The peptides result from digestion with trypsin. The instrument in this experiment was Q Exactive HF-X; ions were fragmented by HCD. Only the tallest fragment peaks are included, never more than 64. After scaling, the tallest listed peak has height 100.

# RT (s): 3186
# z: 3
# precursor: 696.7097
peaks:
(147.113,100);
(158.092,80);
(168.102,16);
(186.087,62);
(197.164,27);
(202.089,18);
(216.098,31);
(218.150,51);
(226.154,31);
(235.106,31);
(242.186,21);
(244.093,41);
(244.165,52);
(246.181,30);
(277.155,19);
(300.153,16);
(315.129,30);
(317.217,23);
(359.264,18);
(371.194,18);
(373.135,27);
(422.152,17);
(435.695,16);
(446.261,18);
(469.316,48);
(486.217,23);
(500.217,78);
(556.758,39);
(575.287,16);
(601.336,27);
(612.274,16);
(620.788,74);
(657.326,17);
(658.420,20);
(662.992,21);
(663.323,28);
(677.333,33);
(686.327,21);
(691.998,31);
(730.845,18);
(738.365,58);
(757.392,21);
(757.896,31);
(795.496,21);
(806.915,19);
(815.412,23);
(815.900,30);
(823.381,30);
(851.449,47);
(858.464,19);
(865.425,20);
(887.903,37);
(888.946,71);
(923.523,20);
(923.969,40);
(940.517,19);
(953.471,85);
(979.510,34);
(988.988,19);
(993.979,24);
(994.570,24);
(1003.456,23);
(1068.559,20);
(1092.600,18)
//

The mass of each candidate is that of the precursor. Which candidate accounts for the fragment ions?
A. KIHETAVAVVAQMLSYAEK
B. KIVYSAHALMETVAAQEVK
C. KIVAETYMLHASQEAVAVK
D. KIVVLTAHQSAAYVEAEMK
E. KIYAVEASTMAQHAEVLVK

Option: E; peptide: KIYAVEASTMAQHAEVLVK. Match counts for b and y ions: 3 for A, 5 for B, 6 for C, 3 for D and 12 for E.

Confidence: 0.99
Labelled peaks:
147.113,y1
242.186,b2
246.181,y2
359.264,y3
658.420,y6
757.392,y14(2+)
757.896,y14(2+) 13C
806.915,y15(2+)
815.900,b15(2+)
865.425,b16(2+)
923.523,y8
923.969,y17(2+)
994.570,y9
Probably mixed in: NAEFDRHEIQIYEEVAK, 3+, precursor 697.68. Ions: b2 186.087, y2 218.150, b3 315.129, y3 317.217, y4 446.261, y6 738.365, y7 851.449, y8 979.510